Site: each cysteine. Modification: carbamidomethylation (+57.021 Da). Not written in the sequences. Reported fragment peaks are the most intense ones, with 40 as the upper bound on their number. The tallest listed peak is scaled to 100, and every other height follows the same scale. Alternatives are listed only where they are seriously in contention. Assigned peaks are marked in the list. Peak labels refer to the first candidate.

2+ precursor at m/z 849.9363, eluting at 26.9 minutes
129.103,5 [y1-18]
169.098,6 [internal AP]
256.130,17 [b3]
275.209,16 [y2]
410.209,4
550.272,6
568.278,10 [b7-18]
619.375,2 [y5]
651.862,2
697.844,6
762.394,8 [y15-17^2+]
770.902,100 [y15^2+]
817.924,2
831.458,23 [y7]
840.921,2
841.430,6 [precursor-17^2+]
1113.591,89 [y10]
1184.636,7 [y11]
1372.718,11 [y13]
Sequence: SAPASTAPANPDKTDKK (prob. 0.99)
Modifications: none; Elemental formula: C71H119N21O27; Monoisotopic mass: 1697.8584 Da; Mass error: -0.2 ppm; Matched intensity: 94%; Bond coverage: 8 of 16; Protein match: Probable ATP-binding protein YheS (yheS, Q88RD6); Measured neutral mass: 1697.858 Da

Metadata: The sample is from Pseudomonas putida KT2440. The study asks how loss of the tRNA pseudouridine synthases TruA or RluA changes the proteome of Pseudomonas putida, in relation to an elevated mutation frequency. Wild-type, truA deletion and rluA deletion strains were grown in three independent cultures each to mid-log phase and compared by label-free whole-cell proteomics. Sample conditions: strain: PaW85 (KT2440 isogenic); material: whole cells; genotype: truA deletion; medium: M9 glucose + casamino acids; time: mid-log phase. The protease here was trypsin. Spectra were acquired on LTQ Orbitrap XL.